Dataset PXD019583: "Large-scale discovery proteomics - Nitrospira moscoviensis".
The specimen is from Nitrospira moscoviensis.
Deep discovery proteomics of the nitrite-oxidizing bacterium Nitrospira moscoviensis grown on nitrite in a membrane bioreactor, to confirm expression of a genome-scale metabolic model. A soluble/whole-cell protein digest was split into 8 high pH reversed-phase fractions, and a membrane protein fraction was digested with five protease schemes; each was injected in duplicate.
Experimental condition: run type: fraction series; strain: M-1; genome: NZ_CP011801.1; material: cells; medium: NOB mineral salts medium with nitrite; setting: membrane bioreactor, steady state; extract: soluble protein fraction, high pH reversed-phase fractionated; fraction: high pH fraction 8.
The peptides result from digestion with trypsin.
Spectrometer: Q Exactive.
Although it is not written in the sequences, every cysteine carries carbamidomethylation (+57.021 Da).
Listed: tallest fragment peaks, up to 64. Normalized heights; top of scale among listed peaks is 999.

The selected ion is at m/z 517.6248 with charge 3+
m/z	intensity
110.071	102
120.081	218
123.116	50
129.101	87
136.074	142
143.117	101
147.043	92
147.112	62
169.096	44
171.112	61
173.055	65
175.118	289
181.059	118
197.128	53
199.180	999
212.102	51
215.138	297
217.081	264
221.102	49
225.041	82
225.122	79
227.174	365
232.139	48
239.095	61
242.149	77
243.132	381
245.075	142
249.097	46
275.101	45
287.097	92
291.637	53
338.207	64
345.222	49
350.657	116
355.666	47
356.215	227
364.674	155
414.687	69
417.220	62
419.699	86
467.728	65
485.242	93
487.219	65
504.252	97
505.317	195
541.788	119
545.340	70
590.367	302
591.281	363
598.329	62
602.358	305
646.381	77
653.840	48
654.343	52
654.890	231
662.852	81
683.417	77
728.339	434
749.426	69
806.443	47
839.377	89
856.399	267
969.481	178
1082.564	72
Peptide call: LIELLLQHSSQNR - 0.99
Modified residues: none
Elemental formula: C67H115N21O21
Monoisotopic mass: 1549.8576 Da
Mass error: -3.3 ppm
Cleavages seen: 10 of 12
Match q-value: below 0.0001
From protein: Putative Helicase (N-terminal) (NITMOv2_2416, A0A0K2GCZ4)
Protein's organism: Nitrospira moscoviensis
Neutral mass: 1549.853 Da
Order not fixed by the main ion series: Q11-N12
Peak annotations:
- H immonium, 110.071
- y1, 175.118
- a2, 199.180
- IE-CO internal, 215.138
- IE-H2O internal, 225.122
- b2, 227.174
- LQ internal, 242.149
- IE internal, 243.132
- b3-H2O, 338.207
- y6-H2O(2+), 355.666
- b3, 356.215
- y6(2+), 364.674
- y3, 417.220
- y7-H2O(2+), 419.699
- y8(2+), 485.242
- y4-NH3, 487.219
- y4, 504.252
- y9(2+), 541.788
- y5, 591.281
- y10(2+), 598.329
- y11-H2O(2+), 653.840
- y11-NH3(2+), 654.343
- y11(2+), 662.852
- y6, 728.339
- y7-NH3, 839.377
- y7, 856.399
- y8, 969.481
- y9, 1082.564